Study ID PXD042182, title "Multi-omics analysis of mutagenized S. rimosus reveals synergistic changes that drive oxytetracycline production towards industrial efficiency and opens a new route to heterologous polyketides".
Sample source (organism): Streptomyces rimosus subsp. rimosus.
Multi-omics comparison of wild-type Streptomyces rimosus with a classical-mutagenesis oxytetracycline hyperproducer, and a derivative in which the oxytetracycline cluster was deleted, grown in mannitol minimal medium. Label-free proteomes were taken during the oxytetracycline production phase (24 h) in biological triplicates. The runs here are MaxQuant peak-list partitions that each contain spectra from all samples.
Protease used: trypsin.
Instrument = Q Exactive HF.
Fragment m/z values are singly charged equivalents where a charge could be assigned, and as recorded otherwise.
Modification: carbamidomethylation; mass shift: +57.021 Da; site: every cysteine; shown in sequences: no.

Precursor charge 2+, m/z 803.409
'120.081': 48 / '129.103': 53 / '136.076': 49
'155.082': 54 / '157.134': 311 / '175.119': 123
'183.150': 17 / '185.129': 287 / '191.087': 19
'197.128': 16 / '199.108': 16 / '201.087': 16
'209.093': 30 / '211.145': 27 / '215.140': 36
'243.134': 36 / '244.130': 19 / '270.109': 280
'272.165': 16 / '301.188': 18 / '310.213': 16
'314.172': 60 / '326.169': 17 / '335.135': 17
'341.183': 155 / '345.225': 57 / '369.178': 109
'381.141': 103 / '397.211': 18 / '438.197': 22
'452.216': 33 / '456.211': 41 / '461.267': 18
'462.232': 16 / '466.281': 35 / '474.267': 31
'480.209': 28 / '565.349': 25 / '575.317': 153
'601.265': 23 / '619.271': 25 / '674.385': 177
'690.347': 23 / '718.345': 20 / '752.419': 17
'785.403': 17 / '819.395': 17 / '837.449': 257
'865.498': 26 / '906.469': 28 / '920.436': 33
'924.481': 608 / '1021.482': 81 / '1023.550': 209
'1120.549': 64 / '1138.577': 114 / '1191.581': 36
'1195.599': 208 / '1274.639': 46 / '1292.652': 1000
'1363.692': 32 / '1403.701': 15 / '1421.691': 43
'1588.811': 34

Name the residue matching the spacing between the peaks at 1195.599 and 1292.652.
For a gap of 97.053, the match is proline (P), with residue mass 97.053.

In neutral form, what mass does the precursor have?
Multiplying (m/z − 1.00728) by 2 gives a neutral mass of 1604.803 Da.

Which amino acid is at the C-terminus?
Arginine (R).

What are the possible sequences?
#1 ALEPGDVSYVTEAVR, probability 0.99

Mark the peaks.
immonium Y = 136.076, internal-PG = 155.082, a2 = 157.134, y1 = 175.119, b2 = 185.129, internal-EA = 201.087, internal-LE-CO = 215.140, internal-LE = 243.134, internal-PGD = 270.109, b3 = 314.172, y3 = 345.225, internal-PGDV = 369.178, internal-LEPG = 397.211, internal-PGDVS = 456.211, y4 = 474.267, y5 = 575.317, internal-PGDVSY = 619.271, y6 = 674.385, y7 = 837.449, y8-H2O = 906.469, y8 = 924.481, y9 = 1023.550, y10 = 1138.577, y11 = 1195.599, y12-H2O = 1274.639, y12 = 1292.652, y13 = 1421.691

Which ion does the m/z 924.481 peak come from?
It is y8 at m/z 924.481: the last 8 residues (SYVTEAVR), charge 1+.

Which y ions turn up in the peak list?
y1, y3, y4, y5, y6, y7, y8, y9, y10, y11, y12 and y13.

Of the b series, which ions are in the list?
b2 and b3.

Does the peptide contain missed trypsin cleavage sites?
No.